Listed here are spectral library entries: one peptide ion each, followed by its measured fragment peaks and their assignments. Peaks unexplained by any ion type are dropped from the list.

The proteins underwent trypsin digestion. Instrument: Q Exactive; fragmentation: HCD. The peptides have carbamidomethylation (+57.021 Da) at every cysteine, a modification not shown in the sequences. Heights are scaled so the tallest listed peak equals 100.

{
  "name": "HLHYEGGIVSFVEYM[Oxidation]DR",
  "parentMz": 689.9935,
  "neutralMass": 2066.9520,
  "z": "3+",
  "peaks": [[169.097, 5, "int(VS-H2O)"], [175.119, 41, "y1"], [187.108, 10, "int(VS)"], [201.123, 10, "int(VE-CO)"], [207.113, 36, "int(SF-CO)"], [219.149, 18, "int(FV-CO)"], [223.155, 6, "a2"], [229.118, 9, "int(VE)"], [235.108, 20, "int(SF)"], [247.144, 7, "int(FV)"], [251.150, 18, "b2"], [290.146, 10, "y2"], [301.130, 9, "int(HY)"], [316.166, 7, "int(VSF-H2O)"], [334.176, 6, "int(VSF)"], [369.172, 10, "b6(2+)"], [370.198, 28, "b3-H2O"], [373.184, 7, "y3-CH4SO"], [388.209, 12, "b3"], [397.683, 59, "b7(2+)"], [437.182, 10, "y3"], [454.225, 43, "b8(2+)"], [503.759, 15, "b9(2+)"], [536.247, 31, "y4-CH4SO"], [538.271, 45, "b10-H2O(2+)"], [547.276, 16, "b10(2+)"], [551.272, 6, "b4"], [600.245, 42, "y4"], [665.289, 45, "y5-CH4SO"], [680.314, 12, "b5"], [711.278, 7, "y5-H2O"], [729.287, 72, "y5"], [737.333, 8, "b6"], [764.357, 52, "y6-CH4SO"], [794.358, 100, "b7"], [828.355, 59, "y6"], [879.449, 26, "a8"], [907.442, 86, "b8"], [911.426, 29, "y7-CH4SO"], [975.423, 21, "y7"], [998.458, 63, "y8-CH4SO"], [1006.512, 16, "b9"], [1062.456, 49, "y8"], [1075.532, 22, "b10-H2O"], [1093.540, 10, "b10"], [1097.527, 12, "y9-CH4SO"], [1161.530, 7, "y9"], [1240.609, 7, "b11"]]
}
Certainty: high

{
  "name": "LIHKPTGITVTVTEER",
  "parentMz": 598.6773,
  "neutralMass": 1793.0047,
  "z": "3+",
  "peaks": [[143.118, 6, "int(GI-CO)"], [171.113, 5, "int(GI)"], [173.129, 45, "int(TV-CO)"], [175.119, 18, "y1"], [199.108, 9, "int(PT)"], [199.181, 35, "a2"], [201.123, 21, "int(TV)"], [215.139, 5, "int(IT)"], [227.175, 6, "b2"], [266.161, 22, "int(HK)"], [304.162, 25, "y2"], [364.234, 19, "b3"], [369.214, 5, "int(PTGI)"], [373.208, 11, "int(TGIT)"], [430.772, 8, "b8(2+)"], [433.205, 8, "y3"], [472.291, 14, "b9-H2O(2+)"], [481.297, 13, "b9(2+)"], [492.330, 9, "b4"], [534.252, 58, "y4"], [633.320, 49, "y5"], [734.368, 100, "y6"], [833.437, 26, "y7"], [860.536, 12, "b8"], [934.484, 27, "y8"], [943.572, 8, "b9-H2O"], [961.584, 10, "b9"], [1302.692, 15, "y12"]]
}
Certainty: high

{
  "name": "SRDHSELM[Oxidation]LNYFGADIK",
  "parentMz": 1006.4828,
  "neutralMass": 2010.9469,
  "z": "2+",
  "peaks": [[147.113, 24, "y1"], [227.114, 8, "b2-NH3"], [242.186, 6, "y2-H2O"], [244.093, 5, "int(GAD)"], [244.140, 5, "b2"], [260.197, 66, "y2"], [359.167, 21, "b3"], [375.224, 17, "y3"], [391.161, 14, "int(FGAD)"], [446.261, 7, "y4"], [486.714, 8, "b8(2+)"], [496.226, 11, "b4"], [503.282, 26, "y5"], [583.259, 6, "b5"], [600.277, 15, "b10(2+)"], [650.351, 12, "y6"], [681.808, 16, "b11(2+)"], [684.305, 4, "a6"], [712.299, 22, "b6"], [755.342, 7, "b12(2+)"], [783.850, 6, "b13(2+)"], [797.390, 5, "a7"], [813.414, 8, "y7"], [825.385, 17, "b7"], [868.372, 5, "b15-NH3(2+)"], [876.885, 25, "b15(2+)"], [908.422, 8, "b8-CH4SO"], [910.426, 4, "y8-NH3"], [927.457, 7, "y8"], [933.423, 6, "b16(2+)"], [972.421, 7, "b8"], [974.482, 100, "parent-CH4SO(2+)"], [997.474, 5, "parent-H2O(2+)"], [997.970, 12, "parent-NH3(2+)"], [1021.507, 6, "b9-CH4SO"], [1040.540, 6, "y9"], [1085.505, 6, "b9"], [1123.580, 5, "y10-CH4SO"], [1135.548, 12, "b10-CH4SO"], [1199.547, 12, "b10"], [1298.611, 7, "b11-CH4SO"], [1334.618, 5, "a11"], [1362.607, 9, "b11"], [1445.680, 9, "b12-CH4SO"], [1573.740, 5, "b14-CH4SO"], [1688.763, 28, "b15-CH4SO"], [1752.766, 19, "b15"]]
}
Certainty: high

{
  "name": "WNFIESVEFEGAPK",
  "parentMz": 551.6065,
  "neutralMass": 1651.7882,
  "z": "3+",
  "peaks": [[120.081, 50, "immonium F"], [129.102, 14, "y1-H2O"], [130.087, 4, "y1-NH3"], [147.113, 13, "y1"], [159.092, 19, "immonium W"], [159.113, 13, "int(SV-CO)"], [187.071, 4, "int(EG)"], [187.108, 7, "int(SV)"], [201.123, 9, "int(VE-CO)"], [226.155, 16, "y2-H2O"], [229.118, 6, "int(VE)"], [233.165, 16, "int(FI-CO)"], [234.124, 4, "int(NF-CO)"], [243.134, 4, "int(IE)"], [244.166, 100, "y2"], [249.123, 10, "int(EF-CO)"], [259.108, 8, "int(EF-H2O)"], [261.160, 12, "int(FI)"], [262.119, 6, "int(NF)"], [277.118, 9, "int(EF)"], [284.103, 15, "b2-NH3"], [301.130, 31, "b2"], [315.203, 8, "y3"], [334.140, 8, "int(FEG)"], [372.224, 35, "y4"], [375.203, 7, "int(NFI)"], [390.202, 4, "int(FIE)"], [431.171, 6, "b3-NH3"], [448.198, 29, "b3"], [483.256, 8, "y5-H2O"], [501.267, 18, "y5"], [504.246, 4, "int(NFIE)"], [544.256, 3, "b4-NH3"], [561.283, 6, "b4"], [648.335, 41, "y6"], [759.364, 13, "y7-H2O"], [777.377, 42, "y7"], [876.445, 4, "y8"], [963.475, 4, "y9"]]
}
Certainty: high